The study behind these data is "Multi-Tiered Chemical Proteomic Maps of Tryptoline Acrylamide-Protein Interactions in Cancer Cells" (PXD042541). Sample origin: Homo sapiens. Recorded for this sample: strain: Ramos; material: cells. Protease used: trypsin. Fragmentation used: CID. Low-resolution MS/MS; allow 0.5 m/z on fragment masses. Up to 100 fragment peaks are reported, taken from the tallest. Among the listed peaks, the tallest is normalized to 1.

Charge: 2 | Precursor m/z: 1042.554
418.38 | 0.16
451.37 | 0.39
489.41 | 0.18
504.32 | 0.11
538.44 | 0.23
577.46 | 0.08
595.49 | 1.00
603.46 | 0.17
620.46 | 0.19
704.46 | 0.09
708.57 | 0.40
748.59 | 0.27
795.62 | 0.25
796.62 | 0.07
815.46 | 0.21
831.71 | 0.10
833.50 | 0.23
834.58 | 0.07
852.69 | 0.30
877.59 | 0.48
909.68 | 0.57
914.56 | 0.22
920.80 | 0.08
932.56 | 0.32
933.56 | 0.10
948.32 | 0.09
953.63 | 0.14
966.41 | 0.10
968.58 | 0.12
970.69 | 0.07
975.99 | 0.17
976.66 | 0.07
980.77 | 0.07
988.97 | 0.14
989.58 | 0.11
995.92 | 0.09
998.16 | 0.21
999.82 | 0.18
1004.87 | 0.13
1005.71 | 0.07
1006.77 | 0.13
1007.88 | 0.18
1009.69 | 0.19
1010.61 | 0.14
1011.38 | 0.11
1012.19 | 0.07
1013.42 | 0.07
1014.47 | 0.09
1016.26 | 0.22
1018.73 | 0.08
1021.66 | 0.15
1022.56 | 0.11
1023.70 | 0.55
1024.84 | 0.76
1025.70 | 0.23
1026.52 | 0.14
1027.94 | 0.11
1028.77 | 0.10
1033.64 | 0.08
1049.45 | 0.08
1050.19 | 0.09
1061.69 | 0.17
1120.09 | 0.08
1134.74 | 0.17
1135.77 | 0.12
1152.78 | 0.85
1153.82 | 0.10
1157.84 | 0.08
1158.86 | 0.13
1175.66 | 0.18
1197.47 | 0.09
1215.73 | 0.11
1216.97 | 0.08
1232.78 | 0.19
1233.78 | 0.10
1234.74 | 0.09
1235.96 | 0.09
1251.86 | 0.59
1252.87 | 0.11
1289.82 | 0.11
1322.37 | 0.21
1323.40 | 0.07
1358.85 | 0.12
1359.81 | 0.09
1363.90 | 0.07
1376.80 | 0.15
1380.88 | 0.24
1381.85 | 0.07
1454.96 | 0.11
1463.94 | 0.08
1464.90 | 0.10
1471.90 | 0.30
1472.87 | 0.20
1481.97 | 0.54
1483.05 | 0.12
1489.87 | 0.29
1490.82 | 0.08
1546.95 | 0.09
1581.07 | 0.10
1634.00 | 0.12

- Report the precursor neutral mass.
  2083.093 Da, found by subtracting 1.00728 from the m/z and multiplying the difference by 2.

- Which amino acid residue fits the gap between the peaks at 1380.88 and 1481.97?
  Gap: 101.09 | Match: threonine (T) | Residue mass: 101.05

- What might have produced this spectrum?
  GADFLVTEVENGGSLGSK(tmtpro)
Probability: 0.99

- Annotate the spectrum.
  451.37 → y1
538.44 → y2
595.49 → y3
708.57 → y4
795.62 → y5
852.69 → y6
909.68 → y7
1023.70 → y8
1152.78 → y9
1251.86 → y10
1380.88 → y11
1481.97 → y12
1581.07 → y13
504.32 → b5
603.46 → b6
704.46 → b7
833.50 → b8
932.56 → b9
1061.69 → b10
1175.66 → b11
1232.78 → b12
1289.82 → b13
1376.80 → b14
1489.87 → b15
1546.95 → b16
1634.00 → b17
1134.74 → y9-H2O
1363.90 → y11-NH3
1463.94 → y12-H2O
1464.90 → y12-NH3
815.46 → b8-H2O
914.56 → b9-H2O
1215.73 → b12-NH3
1471.90 → b15-H2O
796.62 → y5 13C
933.56 → b9 13C
1135.77 → y9-H2O 13C
1153.82 → y9 13C
1252.87 → y10 13C
1381.85 → y11 13C
1472.87 → b15-H2O 13C
1483.05 → y12 13C
1490.82 → b15 13C

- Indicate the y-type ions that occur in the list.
  y1, y2, y3, y4, y5, y6, y7, y8, y9, y10, y11, y12 and y13.

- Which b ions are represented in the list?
  b5, b6, b7, b8, b9, b10, b11, b12, b13, b14, b15, b16 and b17.